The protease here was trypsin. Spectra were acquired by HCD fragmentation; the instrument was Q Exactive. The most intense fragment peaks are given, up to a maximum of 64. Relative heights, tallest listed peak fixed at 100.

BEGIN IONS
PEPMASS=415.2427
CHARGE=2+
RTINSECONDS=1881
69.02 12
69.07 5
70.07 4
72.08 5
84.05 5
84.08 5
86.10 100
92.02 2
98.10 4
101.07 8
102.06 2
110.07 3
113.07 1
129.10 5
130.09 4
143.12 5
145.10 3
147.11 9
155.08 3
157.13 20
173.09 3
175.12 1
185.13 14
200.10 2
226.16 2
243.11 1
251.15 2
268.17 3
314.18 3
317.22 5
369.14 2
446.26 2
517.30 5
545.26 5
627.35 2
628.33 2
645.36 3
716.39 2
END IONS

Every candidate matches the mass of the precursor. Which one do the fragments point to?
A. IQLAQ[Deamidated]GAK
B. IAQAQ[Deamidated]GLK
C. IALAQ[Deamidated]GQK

The answer is B, IAQAQ[Deamidated]GLK. Matches among the b and y ions: 2 for A, 7 for B and 4 for C.

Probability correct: 99%
Identified fragments: Imm-L/I (86.10), a(2) (157.13), b(2) (185.13), y(1) (147.11), Imm-Q (101.07), Imm-Q-NH3 (84.05), y(5) (517.30), y(1)-H2O (129.10), Imm-K-NH3 (84.08), y(3) (317.22), y(1)-NH3 (130.09), y(6) (645.36), y(7) (716.39), y(4) (446.26), internal-AQ (200.10), y(6)-NH3 (628.33)